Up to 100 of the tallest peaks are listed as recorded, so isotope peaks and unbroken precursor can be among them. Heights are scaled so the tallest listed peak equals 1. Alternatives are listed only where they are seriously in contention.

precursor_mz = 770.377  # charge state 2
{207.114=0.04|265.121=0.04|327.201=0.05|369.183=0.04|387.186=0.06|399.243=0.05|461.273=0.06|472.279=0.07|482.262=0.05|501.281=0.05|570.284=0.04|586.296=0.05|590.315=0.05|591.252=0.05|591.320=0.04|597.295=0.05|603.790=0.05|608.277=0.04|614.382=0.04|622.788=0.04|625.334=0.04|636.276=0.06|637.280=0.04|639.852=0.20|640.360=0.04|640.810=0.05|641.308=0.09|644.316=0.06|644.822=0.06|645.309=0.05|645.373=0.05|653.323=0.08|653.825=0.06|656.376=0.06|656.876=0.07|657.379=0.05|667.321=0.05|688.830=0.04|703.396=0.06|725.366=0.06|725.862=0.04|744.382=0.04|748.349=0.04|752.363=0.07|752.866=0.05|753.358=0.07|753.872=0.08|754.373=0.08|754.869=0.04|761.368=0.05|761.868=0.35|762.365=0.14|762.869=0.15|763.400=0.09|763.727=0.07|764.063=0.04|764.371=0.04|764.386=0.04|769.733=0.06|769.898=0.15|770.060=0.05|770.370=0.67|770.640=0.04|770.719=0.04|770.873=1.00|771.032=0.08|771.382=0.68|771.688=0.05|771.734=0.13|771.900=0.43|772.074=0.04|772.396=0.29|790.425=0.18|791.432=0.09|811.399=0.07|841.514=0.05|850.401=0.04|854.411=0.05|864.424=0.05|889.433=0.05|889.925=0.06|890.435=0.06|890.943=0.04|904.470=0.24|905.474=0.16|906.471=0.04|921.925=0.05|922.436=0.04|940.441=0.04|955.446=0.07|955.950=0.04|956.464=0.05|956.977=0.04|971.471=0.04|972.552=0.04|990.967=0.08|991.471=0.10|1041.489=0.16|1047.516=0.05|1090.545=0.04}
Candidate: FSTNWNSLENSLK
P(correct): 99%
PTMs: none; Molecular formula: C68H102N18O23; Observed mass: 1538.739 Da; Order not shown by the fragments: F1-S2, T3-N4, N10-K13
Identified fragments:
ion	m/z
y4	461.273
y5 +E	590.315
y6 +L	703.396
y7 +S	790.425
y8 +N	904.470
y9 +W	1090.545
y11 2+ +TN	653.323
b5	636.276
y11-H2O 2+	644.316
a2	207.114
a5	608.277
precursor-H2O 2+	761.368
precursor-NH3 2+	761.868
precursor 2+	770.370
b5 isotope	637.280
y11-H2O 2+ isotope	644.822
y11 2+ isotope	653.825
precursor-NH3 2+ isotope	762.365
precursor-NH3 2+ 2nd isotope	762.869
precursor 2+ isotope	770.873
precursor 2+ 2nd isotope	771.382
y7 isotope	791.432
y8 isotope	905.474
y8 2nd isotope	906.471

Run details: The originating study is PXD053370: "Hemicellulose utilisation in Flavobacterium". Species of origin: Flavobacterium sp. F52. Whole-cell proteomics of Flavobacterium strains grown on xyloglucan versus glucose as sole carbon source to identify the machinery for xyloglucan utilisation. Triplicate cultures were compared by label-free quantification, revealing an induced polysaccharide utilisation locus (XyGUL). Conditions of this sample: strain: DSM2064 (UW101); material: whole cells; medium: minimal A medium with glucose. The sample was digested using trypsin. What were the spectra measured on? Orbitrap Fusion.